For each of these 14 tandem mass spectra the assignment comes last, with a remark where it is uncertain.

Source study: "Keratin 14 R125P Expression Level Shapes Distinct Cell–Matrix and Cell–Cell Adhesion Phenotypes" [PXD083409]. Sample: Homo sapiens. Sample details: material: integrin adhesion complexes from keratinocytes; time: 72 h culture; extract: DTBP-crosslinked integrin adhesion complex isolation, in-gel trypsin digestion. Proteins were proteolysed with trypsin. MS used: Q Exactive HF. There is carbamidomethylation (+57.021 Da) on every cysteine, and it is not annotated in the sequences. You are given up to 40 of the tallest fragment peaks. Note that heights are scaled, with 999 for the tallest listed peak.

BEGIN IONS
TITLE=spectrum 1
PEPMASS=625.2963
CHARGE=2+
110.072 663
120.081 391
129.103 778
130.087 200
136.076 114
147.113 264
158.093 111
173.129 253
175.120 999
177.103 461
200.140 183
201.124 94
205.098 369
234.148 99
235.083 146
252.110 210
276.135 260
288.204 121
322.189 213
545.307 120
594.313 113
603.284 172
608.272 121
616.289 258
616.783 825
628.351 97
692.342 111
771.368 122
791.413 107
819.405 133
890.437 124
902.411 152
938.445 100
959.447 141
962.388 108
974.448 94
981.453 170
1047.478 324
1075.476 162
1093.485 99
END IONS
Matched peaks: none
Assignment: unidentified

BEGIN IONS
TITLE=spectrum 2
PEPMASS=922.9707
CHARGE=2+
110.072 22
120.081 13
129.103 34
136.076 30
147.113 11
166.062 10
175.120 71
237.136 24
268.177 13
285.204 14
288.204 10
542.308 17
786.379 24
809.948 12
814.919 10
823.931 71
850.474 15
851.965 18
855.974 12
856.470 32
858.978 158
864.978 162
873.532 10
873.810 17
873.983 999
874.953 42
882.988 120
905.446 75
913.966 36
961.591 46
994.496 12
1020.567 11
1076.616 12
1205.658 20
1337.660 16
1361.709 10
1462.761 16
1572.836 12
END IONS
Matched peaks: 175.120 is y1 | 288.204 is y2 | 961.591 is y8 | 1076.616 is y9 | 1205.658 is y10 | 285.204 is b2 | 1361.709 is y12-H3PO4 | 1462.761 is y13-H3PO4 | 268.177 is b2-NH3 | 542.308 is b5-H3PO4 | 786.379 is b7-H3PO4 | 1572.836 is b14-H3PO4 | 873.983 is precursor-H3PO4 2+ | 913.966 is precursor-H2O 2+ | 136.076 is imm. Y
Assignment: KRTSS[+79.9663]EDNLYLAVLR [0.55]; else KRTS[+79.9663]SEDNLYLAVLR [0.45]
The doubt is over which residue is modified.

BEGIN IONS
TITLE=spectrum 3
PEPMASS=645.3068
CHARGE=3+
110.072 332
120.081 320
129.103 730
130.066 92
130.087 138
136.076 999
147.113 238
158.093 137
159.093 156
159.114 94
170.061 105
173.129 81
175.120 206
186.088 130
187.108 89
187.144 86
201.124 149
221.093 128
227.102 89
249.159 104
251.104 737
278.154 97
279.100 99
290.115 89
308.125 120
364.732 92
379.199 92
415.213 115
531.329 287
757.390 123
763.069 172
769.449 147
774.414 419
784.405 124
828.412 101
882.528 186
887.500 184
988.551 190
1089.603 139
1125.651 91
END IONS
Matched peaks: 147.113 is y1 | 531.329 is y4 | 774.414 is y6 | 887.500 is y7 | 988.551 is y8 | 1089.603 is y9 | 828.412 is y13 2+ | 279.100 is b2 | 129.103 is y1-H2O | 130.087 is y1-NH3 | 757.390 is y6-NH3 | 379.199 is y6-NH3 2+ | 251.104 is a2 | 110.072 is imm. H | 136.076 is imm. Y
Assignment: DYSH[+15.9949]YYTTIQDLRDK [0.70]

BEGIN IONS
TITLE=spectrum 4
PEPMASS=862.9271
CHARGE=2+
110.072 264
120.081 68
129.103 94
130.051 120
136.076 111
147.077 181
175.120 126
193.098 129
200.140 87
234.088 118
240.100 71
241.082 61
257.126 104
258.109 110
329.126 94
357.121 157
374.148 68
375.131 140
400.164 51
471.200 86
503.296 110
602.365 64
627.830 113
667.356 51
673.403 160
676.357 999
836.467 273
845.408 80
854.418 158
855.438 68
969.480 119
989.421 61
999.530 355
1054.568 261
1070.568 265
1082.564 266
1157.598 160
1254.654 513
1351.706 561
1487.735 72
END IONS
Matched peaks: 175.120 is y1 | 503.296 is y4 | 602.365 is y5 | 673.403 is y6 | 836.467 is y7 | 999.530 is y8 | 1070.568 is y9 | 1157.598 is y10 | 1254.654 is y11 | 627.830 is y11 2+ | 1351.706 is y12 | 676.357 is y12 2+ | 374.148 is b3 | 471.200 is b4 | 667.356 is y12-H2O 2+ | 1487.735 is y13-NH3 | 193.098 is a2 | 854.418 is precursor-NH3 2+ | 110.072 is imm. H | 136.076 is imm. Y
Assignment: GYH[+15.9949]PPSAYYAVSQLR [0.70]

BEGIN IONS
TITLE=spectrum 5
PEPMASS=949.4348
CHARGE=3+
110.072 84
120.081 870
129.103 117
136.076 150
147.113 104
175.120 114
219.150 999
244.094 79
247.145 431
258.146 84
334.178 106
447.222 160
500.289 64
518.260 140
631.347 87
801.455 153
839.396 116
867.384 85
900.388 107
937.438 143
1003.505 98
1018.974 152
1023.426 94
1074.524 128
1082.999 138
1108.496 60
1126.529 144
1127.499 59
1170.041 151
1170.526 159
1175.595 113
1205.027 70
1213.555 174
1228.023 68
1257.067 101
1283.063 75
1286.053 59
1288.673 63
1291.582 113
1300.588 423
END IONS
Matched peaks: none
Assignment: unidentified

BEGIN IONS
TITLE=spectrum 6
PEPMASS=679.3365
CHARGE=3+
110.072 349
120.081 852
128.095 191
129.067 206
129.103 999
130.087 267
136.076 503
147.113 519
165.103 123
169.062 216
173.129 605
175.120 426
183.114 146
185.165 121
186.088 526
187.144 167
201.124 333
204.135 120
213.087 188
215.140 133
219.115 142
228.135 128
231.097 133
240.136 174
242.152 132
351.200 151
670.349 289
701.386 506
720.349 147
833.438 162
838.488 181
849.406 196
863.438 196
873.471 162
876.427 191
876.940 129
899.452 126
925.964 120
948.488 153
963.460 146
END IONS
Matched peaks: 147.113 is y1 | 701.386 is y7 | 351.200 is y7 2+ | 876.427 is y18 2+ | 925.964 is y19 2+ | 186.088 is b2 | 963.460 is b10 | 129.103 is y1-H2O | 130.087 is y1-NH3 | 201.124 is y2-NH3 | 169.062 is b2-NH3
Assignment: GQVGGQVSVEVDSAPGTDLAK + a sodium ion in place of a proton (+21.982 Da) (site open) [0.40]

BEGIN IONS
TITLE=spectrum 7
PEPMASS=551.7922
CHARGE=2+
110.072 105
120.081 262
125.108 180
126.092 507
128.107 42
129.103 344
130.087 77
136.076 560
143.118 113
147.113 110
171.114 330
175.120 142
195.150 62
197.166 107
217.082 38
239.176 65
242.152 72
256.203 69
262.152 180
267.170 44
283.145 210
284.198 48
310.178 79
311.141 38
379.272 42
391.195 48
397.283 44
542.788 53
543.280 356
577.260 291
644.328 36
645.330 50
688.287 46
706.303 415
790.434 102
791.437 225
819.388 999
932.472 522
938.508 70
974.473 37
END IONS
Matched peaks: 175.120 is y1 | 262.152 is y2 | 391.195 is y3 | 577.260 is y5 | 706.303 is y6 | 819.388 is y7 | 932.472 is y8 | 171.114 is b1 | 284.198 is b2 | 397.283 is b3 | 688.287 is y6-H2O | 267.170 is b2-NH3 | 379.272 is b3-H2O | 143.118 is a1 | 256.203 is a2 | 542.788 is precursor-H2O 2+ | 543.280 is precursor-NH3 2+ | 217.082 is ES internal
Assignment: [+42.0106]-KLLEGEESR [0.90]

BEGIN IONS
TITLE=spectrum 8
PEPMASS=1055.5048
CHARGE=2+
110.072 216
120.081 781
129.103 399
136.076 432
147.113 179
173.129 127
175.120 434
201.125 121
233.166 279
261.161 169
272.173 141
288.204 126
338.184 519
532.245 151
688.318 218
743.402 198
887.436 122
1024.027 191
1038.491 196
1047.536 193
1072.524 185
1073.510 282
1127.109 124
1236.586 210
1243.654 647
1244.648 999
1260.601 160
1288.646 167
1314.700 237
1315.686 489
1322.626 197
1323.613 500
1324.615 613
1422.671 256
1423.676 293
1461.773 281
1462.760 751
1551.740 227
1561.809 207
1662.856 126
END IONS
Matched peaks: 175.120 is y1 | 338.184 is y2 | 887.436 is y7 | 1073.510 is y9 | 1323.613 is y11 | 1422.671 is y12 | 261.161 is b2 | 1423.676 is b13 | 233.166 is a2 | 120.081 is imm. F | 136.076 is imm. Y | 1324.615 is y11 isotope
Assignment: FLGNQQVSYGQ[+0.9840]SLSFDYR [0.40]; else FLGN[+0.9840]QQVSYGQSLSFDYR [0.05]
The doubt is over which residue is modified.

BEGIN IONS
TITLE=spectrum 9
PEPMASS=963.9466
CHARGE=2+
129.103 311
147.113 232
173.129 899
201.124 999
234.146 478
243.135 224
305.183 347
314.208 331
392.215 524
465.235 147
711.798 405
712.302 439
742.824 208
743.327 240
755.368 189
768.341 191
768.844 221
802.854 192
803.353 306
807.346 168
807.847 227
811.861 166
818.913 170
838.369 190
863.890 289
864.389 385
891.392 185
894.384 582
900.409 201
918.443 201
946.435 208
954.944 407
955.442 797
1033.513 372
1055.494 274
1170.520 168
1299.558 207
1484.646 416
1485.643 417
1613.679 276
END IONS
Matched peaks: none
Assignment: none found

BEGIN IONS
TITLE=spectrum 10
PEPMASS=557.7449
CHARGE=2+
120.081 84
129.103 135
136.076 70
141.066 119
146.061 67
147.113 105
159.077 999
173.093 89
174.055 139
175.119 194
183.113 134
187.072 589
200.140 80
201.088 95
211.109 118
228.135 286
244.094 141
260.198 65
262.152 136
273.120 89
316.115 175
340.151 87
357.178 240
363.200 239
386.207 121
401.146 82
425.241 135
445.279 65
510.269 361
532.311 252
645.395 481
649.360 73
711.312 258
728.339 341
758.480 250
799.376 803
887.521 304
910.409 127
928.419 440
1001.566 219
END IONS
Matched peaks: 175.119 is y1 | 262.152 is y2 | 363.200 is y3 | 510.269 is y4 | 728.339 is y5 | 799.376 is y6 | 928.419 is y7 | 187.072 is b2 | 316.115 is b3 | 711.312 is y5-NH3 | 910.409 is y7-H2O | 159.077 is a2 | 173.093 is AE-CO internal | 201.088 is AE internal | 120.081 is imm. F
Assignment: DAEAW[+31.9898]FTSR [0.90]

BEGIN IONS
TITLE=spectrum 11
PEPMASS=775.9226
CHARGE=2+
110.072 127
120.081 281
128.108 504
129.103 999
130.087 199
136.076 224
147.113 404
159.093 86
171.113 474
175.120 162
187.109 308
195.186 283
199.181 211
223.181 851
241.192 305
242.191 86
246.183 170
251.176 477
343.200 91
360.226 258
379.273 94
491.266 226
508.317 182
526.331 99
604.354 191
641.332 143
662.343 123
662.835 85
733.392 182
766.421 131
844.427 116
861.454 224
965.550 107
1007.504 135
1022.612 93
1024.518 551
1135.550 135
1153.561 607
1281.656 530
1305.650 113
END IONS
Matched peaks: 147.113 is y1 | 246.183 is y2 | 360.226 is y3 | 491.266 is y4 | 604.354 is y5 | 733.392 is y6 | 861.454 is y7 | 1024.518 is y8 | 129.103 is y1-H2O | 130.087 is y1-NH3 | 343.200 is y3-NH3 | 844.427 is y7-NH3 | 136.076 is imm. Y
Assignment: Q[+0.9840]LRKYQELMNVK [0.90]

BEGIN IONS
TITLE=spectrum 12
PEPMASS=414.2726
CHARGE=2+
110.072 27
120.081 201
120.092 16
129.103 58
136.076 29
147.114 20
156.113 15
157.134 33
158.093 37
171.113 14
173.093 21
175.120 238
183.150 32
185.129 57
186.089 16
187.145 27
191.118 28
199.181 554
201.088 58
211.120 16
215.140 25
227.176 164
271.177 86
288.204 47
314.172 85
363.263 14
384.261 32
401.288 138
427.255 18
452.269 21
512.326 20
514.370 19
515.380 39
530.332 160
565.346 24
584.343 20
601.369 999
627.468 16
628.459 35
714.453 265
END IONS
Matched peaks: 175.120 is y1 | 288.204 is y2 | 401.288 is y3 | 530.332 is y4 | 601.369 is y5 | 714.453 is y6 | 227.176 is b2 | 427.255 is b4 | 158.093 is y1-NH3 | 271.177 is y2-NH3 | 384.261 is y3-NH3 | 512.326 is y4-H2O | 584.343 is y5-NH3 | 199.181 is a2 | 157.134 is LA-CO internal | 173.093 is AE-CO internal | 185.129 is LA internal | 201.088 is AE internal | 314.172 is LAE internal
Assignment: LLAEILR [0.90]

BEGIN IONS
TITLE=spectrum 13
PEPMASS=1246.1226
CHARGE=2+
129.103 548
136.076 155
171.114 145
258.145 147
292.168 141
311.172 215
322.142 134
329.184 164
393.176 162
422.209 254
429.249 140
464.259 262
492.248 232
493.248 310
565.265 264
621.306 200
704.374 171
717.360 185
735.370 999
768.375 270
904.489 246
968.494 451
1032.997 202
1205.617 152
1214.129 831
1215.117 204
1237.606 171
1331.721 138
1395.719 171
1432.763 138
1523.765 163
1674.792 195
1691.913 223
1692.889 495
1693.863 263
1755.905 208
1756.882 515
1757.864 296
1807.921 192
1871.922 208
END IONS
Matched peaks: 422.209 is y3 | 493.248 is y4 | 621.306 is y5 | 768.375 is y6 | 968.494 is y8 | 1756.882 is y15 | 171.114 is b2 | 329.184 is b4 | 492.248 is b5 | 735.370 is b7 | 129.103 is y1-H2O | 258.145 is y2-NH3 | 429.249 is y4-CH4SO | 704.374 is y6-CH4SO | 904.489 is y8-CH4SO | 311.172 is b4-H2O | 717.360 is b7-H2O | 1214.129 is precursor-CH4SO 2+ | 1237.606 is precursor-NH3 2+ | 292.168 is YK internal | 322.142 is TGY internal | 136.076 is imm. Y
Assignment: AVTGYKDPYTGQ[+0.9840]QISLFQAM[+15.9949]QK [0.45]; else AVTGYKDPYTGQQ[+0.9840]ISLFQAM[+15.9949]QK [0.35]
The doubt is over which residue is modified.

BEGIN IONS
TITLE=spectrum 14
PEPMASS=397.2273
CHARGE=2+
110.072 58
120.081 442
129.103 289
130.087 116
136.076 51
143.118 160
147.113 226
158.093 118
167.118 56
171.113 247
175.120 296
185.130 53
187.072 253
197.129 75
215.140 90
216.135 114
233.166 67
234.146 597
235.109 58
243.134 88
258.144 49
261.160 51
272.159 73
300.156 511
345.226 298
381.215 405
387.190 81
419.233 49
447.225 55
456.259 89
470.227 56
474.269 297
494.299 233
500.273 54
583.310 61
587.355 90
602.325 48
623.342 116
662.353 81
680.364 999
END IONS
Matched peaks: 147.113 is y1 | 234.146 is y2 | 381.215 is y3 | 494.299 is y4 | 623.342 is y5 | 680.364 is y6 | 171.113 is b2 | 300.156 is b3 | 129.103 is y1-H2O | 130.087 is y1-NH3 | 216.135 is y2-H2O | 662.353 is y6-H2O | 143.118 is a2 | 272.159 is a3 | 187.072 is GE internal | 215.140 is EL-CO internal | 233.166 is LF-CO internal | 235.109 is FS internal | 243.134 is EL internal | 261.160 is LF internal | 447.225 is GELF internal | 120.081 is imm. F
Assignment: IGELFSK [0.90]